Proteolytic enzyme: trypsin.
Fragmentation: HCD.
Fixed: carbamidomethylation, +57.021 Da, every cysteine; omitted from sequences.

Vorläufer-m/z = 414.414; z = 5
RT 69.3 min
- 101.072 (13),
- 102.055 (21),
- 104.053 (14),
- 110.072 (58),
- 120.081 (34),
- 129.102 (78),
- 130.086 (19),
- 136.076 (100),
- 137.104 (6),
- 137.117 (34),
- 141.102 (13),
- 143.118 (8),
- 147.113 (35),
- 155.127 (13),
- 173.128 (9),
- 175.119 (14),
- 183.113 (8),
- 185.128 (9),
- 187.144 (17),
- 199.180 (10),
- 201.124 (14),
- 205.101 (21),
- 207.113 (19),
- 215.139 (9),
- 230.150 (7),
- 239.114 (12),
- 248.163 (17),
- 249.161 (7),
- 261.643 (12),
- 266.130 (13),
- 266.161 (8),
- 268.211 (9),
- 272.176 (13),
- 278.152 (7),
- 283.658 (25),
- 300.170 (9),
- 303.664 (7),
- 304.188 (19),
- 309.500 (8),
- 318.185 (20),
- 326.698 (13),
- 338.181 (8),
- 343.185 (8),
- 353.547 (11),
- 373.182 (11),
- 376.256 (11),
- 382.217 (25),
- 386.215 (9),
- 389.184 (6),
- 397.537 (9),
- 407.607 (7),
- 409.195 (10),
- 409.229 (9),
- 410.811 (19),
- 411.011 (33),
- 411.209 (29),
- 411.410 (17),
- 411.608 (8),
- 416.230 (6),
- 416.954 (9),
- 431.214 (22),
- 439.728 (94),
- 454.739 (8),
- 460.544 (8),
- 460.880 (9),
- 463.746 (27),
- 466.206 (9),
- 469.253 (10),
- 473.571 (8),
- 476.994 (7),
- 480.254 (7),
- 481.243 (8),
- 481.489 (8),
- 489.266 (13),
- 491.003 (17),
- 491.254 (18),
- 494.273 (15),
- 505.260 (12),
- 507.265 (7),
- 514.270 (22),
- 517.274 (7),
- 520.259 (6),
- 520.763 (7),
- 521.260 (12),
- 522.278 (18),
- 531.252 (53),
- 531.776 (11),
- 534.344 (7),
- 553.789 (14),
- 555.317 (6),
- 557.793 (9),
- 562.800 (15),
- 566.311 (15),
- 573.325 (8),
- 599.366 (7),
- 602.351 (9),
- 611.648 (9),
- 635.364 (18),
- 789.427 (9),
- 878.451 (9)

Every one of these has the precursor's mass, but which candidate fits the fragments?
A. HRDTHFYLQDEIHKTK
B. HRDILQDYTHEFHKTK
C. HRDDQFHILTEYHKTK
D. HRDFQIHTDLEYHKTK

Choice B (HRDILQDYTHEFHKTK). b and y ions that find a matching peak: 5 for A, 19 for B, 6 for C and 6 for D.

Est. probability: 99%
Identified fragments:
- 136.076: Imm-Y
- 439.728: b7++
- 129.102: y1-H2O
- 110.072: Imm-H
- 147.113: y1
- 120.081: Imm-F
- 411.011: precursor-NH3^5
- 411.209: precursor-NH3^5 13C
- 463.746: y7++
- 382.217: b6++
- 431.214: b7-NH3++
- 514.270: y8++
- 102.055: Imm-E
- 205.101: b3++
- 318.185: b5++
- 410.811: precursor-H2O^5
- 130.086: y1-NH3
- 522.278: b4
- 635.364: b5
- 248.163: y2
- 411.410: precursor-NH3^5 13C2
- 101.072: Imm-Q
- 521.260: b8++
- 239.114: internal TH
- 261.643: b4++
- 376.256: y3
- 409.195: b3
- 397.537: y9+++
- 386.215: y6-H2O++
- 878.451: b7
- 789.427: y6
- 266.161: internal HK
- 454.739: y7-H2O++
- 309.500: y7+++
- 343.185: y8+++
- 411.608: precursor-NH3^5 13C3
- 230.150: y2-H2O